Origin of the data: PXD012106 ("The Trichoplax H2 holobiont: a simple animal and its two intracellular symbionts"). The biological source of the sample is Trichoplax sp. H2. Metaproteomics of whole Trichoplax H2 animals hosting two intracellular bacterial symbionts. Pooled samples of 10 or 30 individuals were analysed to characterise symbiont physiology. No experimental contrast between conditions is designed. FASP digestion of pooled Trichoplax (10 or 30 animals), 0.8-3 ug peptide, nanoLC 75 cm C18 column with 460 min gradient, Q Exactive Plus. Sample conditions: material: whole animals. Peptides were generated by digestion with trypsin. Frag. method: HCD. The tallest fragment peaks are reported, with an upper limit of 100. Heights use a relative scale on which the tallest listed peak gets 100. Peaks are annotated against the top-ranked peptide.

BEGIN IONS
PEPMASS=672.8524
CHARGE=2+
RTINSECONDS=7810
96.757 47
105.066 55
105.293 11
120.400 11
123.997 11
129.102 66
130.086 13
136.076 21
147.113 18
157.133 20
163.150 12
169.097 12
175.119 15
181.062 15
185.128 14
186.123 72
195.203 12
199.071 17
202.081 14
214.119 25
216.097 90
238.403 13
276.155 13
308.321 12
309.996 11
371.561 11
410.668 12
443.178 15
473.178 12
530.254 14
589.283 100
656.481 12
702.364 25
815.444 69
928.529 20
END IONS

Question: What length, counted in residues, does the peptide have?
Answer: A total of 12 residues.

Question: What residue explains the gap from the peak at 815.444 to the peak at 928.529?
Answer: It works out to 113.085, which fits leucine or isoleucine (L/I) (residue mass 113.084).

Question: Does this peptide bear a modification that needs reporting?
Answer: No, none to report.

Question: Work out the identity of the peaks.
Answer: 147.113 y1, 276.155 y2, 589.283 y5, 702.364 y6, 815.444 y7, 928.529 y8, 216.097 b2, 530.254 b5, 129.102 y1-H2O, 130.086 y1-NH3, 199.071 b2-NH3, 202.081 internal SN, 443.178 internal PSEE

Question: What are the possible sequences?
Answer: SQSNILLPSEEK
How sure: almost certain, 99%

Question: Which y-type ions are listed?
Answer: y1, y2, y5, y6, y7 and y8.